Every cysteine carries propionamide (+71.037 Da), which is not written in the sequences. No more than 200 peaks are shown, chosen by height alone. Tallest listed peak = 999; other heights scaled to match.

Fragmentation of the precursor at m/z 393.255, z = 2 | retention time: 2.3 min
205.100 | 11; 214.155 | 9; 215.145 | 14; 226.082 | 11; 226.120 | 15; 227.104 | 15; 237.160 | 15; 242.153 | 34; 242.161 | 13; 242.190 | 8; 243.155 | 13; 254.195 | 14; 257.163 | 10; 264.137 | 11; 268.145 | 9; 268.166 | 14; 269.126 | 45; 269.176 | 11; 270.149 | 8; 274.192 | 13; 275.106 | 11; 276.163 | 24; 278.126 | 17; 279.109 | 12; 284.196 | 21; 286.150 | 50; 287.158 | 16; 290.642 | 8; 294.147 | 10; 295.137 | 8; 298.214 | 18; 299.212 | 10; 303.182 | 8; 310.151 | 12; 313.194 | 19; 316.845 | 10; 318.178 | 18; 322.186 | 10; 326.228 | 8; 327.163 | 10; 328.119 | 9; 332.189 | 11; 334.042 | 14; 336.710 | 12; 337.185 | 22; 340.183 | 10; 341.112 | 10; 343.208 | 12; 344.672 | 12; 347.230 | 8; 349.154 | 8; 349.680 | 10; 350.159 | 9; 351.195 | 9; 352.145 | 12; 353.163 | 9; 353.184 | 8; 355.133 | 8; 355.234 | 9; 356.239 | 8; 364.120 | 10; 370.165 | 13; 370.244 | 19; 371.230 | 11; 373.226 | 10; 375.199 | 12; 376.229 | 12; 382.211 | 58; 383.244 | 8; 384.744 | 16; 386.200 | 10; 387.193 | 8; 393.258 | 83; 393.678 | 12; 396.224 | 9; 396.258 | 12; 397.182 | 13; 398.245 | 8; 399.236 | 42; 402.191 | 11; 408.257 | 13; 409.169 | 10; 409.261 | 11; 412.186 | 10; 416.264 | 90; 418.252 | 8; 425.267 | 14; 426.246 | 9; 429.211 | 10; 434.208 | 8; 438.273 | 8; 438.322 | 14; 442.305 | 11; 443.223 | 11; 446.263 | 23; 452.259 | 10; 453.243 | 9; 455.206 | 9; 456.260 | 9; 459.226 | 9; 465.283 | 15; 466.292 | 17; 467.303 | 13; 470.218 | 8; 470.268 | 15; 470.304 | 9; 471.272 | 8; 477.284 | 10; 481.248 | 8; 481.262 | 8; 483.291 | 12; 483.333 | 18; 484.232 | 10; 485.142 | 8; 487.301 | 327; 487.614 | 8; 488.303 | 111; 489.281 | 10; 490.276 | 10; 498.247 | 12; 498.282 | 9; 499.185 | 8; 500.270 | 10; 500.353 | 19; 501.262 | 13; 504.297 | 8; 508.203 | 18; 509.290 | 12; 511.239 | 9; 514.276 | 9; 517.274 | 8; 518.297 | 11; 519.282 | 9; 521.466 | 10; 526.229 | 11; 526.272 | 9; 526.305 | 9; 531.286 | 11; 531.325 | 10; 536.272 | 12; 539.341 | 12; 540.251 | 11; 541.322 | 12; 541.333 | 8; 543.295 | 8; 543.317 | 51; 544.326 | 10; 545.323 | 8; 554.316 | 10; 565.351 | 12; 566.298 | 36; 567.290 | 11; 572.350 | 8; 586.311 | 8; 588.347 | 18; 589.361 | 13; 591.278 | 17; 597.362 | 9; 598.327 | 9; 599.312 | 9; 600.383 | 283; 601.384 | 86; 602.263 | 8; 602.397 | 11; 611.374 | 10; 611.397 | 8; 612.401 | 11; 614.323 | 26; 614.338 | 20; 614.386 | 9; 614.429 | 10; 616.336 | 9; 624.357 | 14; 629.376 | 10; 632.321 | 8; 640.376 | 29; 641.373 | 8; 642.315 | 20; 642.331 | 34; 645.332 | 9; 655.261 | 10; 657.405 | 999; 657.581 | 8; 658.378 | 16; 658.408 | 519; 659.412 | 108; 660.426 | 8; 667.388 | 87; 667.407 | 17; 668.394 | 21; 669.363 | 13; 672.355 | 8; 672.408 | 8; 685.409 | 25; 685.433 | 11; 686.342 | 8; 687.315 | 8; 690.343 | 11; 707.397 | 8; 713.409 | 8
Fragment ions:
303.182  y2 +QR
416.264  y3 +L
487.301  y4 +A
600.383  y5 +L
657.405  y6 +G
299.212  b3 +KGL
370.244  b4 +A
483.333  b5 +L
611.397  b6 +Q
286.150  y2-17
399.236  y3-17
470.268  y4-17
640.376  y6-17
384.744  precursor-17^2
393.258  precursor^2
214.155  internal-LQ-28
242.153  internal-LQ
298.214  internal-LAL
355.234  internal-GLAL
243.155  internal-LQ+i
471.272  y4-17+i
488.303  y4+i
601.384  y5+i
641.373  y6-17+i
658.408  y6+i
659.412  y6+2i
Best match: KGLALQR [probable]
Share of listed intensity explained: 57%
Cleavages seen: 6 of 6
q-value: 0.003
Organism: Homo sapiens
Neutral mass: 784.495 Da
Peptide ends: one end was not made by the enzyme
Order not shown by the fragments: none

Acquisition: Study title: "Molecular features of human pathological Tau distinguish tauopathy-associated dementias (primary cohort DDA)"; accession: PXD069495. The sample derives from Homo sapiens. Digest: trypsin. Recorded on timsTOF Pro.